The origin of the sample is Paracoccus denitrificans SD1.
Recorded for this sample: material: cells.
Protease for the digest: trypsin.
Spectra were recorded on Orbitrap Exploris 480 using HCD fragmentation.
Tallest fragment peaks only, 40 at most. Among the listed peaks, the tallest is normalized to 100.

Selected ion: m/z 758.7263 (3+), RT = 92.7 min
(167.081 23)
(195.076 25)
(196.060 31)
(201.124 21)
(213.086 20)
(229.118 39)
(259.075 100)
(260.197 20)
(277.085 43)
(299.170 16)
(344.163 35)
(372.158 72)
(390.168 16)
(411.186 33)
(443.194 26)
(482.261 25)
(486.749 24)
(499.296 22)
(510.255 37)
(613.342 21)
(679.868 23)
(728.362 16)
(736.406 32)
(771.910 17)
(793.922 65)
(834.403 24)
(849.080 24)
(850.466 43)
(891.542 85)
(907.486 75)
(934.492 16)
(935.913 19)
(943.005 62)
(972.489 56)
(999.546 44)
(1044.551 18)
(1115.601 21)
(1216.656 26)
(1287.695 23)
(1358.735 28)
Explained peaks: 260.197 = y2 +LK | 1115.601 = y9 | 1216.656 = y10 +T | 1287.695 = y11 +A | 1358.735 = y12 +A | 679.868 = y12 2+ | 736.406 = y13 2+ +L | 793.922 = y14 2+ +D | 850.466 = y15 2+ +I | 907.486 = y16 2+ +N | 943.005 = y17 2+ +A | 999.546 = y18 2+ +L | 277.085 = b2 +EM[+15.9949] | 390.168 = b3 +L | 934.492 = y17-NH3 2+ | 213.086 = b2-CH4SO | 259.075 = b2-H2O | 372.158 = b3-H2O | 443.194 = b4-H2O | 201.124 = ID-CO internal | 229.118 = ID internal | 299.170 = LAN internal
What it could be:
1) EM[+15.9949]LANIDLAATAEQLREELK, high
Elemental formula: C96H164N26O35S; Calculated mass: 2273.1573 Da; Mass error: -0.1 ppm; Intensity explained: 61%; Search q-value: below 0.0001; Protein match: DNA-directed RNA polymerase subunit beta' (rpoC, A1B017); Protein's organism: Paracoccus denitrificans; Order taken from the database: E1-M2, A12-E18, L19-K20